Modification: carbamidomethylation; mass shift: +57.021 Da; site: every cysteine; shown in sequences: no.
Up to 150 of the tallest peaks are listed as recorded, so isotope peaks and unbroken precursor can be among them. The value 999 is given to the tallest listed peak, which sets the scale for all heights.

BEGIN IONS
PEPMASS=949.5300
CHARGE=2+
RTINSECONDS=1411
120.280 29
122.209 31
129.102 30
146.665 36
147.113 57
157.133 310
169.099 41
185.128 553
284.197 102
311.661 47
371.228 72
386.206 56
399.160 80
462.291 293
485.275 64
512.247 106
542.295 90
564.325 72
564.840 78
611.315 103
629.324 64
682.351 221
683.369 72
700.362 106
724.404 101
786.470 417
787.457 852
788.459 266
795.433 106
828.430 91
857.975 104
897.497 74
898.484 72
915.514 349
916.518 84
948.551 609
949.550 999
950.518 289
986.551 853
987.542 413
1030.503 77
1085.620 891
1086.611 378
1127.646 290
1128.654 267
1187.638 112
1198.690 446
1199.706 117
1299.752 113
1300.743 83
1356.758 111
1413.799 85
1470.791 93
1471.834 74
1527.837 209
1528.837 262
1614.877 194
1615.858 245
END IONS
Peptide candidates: {"AIVSGGGGTIVAQPVQ(deam)TLTK": 0.80, "AIVSGGGGTIVAQ(deam)PVQTLTK": 0.20}
Taxon: Homo sapiens
Assigned peaks (first sequence): 1085.620: y10 | 986.551: y9 | 787.457: y7 | 185.128: b2 | 1198.690: y11 | 915.514: y8 | 157.133: a2 | 462.291: y4 | 788.459: y7 M+1 | 1528.837: y16 M+1 | 682.351: b9-H2O | 1527.837: y16 | 1614.877: y17 | 1299.752: y12 | 1356.758: y13 | 795.433: b10-H2O | 700.362: b9 | 284.197: b3 | 542.295: b7 | 1413.799: y14 | 916.518: y8 M+1 | 897.497: y8-H2O | 898.484: y8-NH3 | 371.228: b4 | 485.275: b6 | 147.113: y1 | 129.102: y1-H2O

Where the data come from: Sample from Homo sapiens. The sample: run type: fraction series; strain: HEK293; material: cells; fraction: 21. Enzyme used for proteolysis: trypsin. The spectra were recorded with HCD fragmentation.